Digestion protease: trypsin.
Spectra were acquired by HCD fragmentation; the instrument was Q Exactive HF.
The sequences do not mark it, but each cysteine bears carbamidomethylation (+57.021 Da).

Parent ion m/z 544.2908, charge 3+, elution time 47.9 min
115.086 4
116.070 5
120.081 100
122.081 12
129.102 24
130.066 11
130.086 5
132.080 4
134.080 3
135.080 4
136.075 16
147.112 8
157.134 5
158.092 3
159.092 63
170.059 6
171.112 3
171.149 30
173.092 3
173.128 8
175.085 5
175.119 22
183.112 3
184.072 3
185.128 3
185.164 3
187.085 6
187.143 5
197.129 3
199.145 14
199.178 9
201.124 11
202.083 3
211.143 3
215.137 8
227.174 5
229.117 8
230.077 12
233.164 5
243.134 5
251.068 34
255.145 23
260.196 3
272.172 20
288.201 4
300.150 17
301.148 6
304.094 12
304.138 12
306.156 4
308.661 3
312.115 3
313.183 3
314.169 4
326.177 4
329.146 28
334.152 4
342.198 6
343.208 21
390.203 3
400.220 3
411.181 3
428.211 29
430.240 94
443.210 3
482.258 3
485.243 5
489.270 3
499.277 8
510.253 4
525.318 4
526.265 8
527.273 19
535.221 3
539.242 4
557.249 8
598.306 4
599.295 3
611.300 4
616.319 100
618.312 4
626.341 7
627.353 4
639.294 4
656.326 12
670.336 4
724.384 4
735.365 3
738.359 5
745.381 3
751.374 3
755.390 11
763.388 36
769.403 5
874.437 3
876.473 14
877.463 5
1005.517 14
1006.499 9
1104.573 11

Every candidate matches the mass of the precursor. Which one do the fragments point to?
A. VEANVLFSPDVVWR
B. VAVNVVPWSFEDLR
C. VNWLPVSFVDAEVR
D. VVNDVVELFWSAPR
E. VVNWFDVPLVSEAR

Best fit: D
Number of matched b and y ions: 5 for A, 3 for B, 1 for C, 16 for D and 3 for E.

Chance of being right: 0.99
Annotated peaks: 120.081 is imm F, 158.092 is y_1-NH3+, 159.092 is imm W, 171.149 is a_2+, 175.119 is y_1+, 199.145 is b_2+, 201.124 is internal VE-CO, 202.083 is internal ND-CO, 215.137 is internal EL-CO, 229.117 is internal VE, 230.077 is internal ND, 243.134 is internal EL, 255.145 is y_2-NH3+, 272.172 is y_2+, 300.150 is y_5-NH3++, 308.661 is y_5++, 313.183 is b_3+, 314.169 is internal DVV, 326.177 is y_3-NH3+, 329.146 is internal VND, 334.152 is internal FW, 343.208 is y_3+, 390.203 is internal ELF, 400.220 is a_4+, 411.181 is b_4-NH3+, 428.211 is b_4+, 430.240 is y_4+, 443.210 is internal DVVE, 489.270 is internal VELF, 510.253 is b_5-NH3+, 527.273 is b_5+, 598.306 is y_5-H2O+, 599.295 is y_5-NH3+, 616.319 is y_5+, 626.341 is b_6+, 738.359 is b_7-NH3+, 745.381 is y_6-H2O+, 755.390 is b_7+, 763.388 is y_6+, 876.473 is y_7+, 1005.517 is y_8+, 1104.573 is y_9+